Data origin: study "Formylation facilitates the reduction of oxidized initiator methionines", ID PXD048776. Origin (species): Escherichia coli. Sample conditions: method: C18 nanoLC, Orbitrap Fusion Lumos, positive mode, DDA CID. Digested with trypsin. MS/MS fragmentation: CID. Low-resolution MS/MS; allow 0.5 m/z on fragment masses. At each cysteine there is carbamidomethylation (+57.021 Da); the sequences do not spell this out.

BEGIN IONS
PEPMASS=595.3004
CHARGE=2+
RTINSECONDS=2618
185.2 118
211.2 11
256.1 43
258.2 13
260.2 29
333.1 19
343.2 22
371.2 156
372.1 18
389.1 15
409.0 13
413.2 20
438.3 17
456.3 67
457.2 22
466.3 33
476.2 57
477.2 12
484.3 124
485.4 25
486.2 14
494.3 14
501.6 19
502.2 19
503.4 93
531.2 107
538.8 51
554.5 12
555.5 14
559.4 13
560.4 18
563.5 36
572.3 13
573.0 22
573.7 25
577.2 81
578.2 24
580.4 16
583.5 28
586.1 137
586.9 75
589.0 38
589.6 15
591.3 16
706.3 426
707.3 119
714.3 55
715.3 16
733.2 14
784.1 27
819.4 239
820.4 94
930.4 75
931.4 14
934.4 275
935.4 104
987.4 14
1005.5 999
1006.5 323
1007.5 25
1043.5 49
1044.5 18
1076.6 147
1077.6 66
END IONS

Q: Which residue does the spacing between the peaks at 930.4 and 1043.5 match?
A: For a gap of 113.1, the match is leucine or isoleucine (L/I), with residue mass 113.1.

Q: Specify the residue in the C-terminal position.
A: Lysine, K.

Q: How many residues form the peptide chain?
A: A total of 11 residues.

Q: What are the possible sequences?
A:
#1 IAADIDDSELK	99%

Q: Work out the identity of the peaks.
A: 185.2 -> b2; 256.1 -> b3; 260.2 -> y2; 343.2 -> a4; 371.2 -> b4; 456.3 -> a5; 466.3 -> b5-H2O; 476.2 -> y4; 477.2 -> y4 13C; 484.3 -> b5; 485.4 -> b5 13C; 503.4 -> y9++; 538.8 -> y10++; 586.1 -> p-H2O++; 706.3 -> y6; 707.3 -> y6 13C; 714.3 -> b7; 715.3 -> b7 13C; 819.4 -> y7; 820.4 -> y7 13C; 930.4 -> b9; 931.4 -> b9 13C; 934.4 -> y8; 935.4 -> y8 13C; 1005.5 -> y9; 1006.5 -> y9 13C; 1043.5 -> b10; 1044.5 -> b10 13C; 1076.6 -> y10; 1077.6 -> y10 13C

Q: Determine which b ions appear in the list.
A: b2, b3, b4, b5, b7, b9 and b10.

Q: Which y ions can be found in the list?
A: y2, y4, y6, y7, y8, y9 and y10.

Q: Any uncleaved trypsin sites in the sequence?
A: None.

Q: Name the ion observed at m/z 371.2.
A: m/z 371.2 is due to b4, that is, the first 4 residues (IAAD), charge 1+.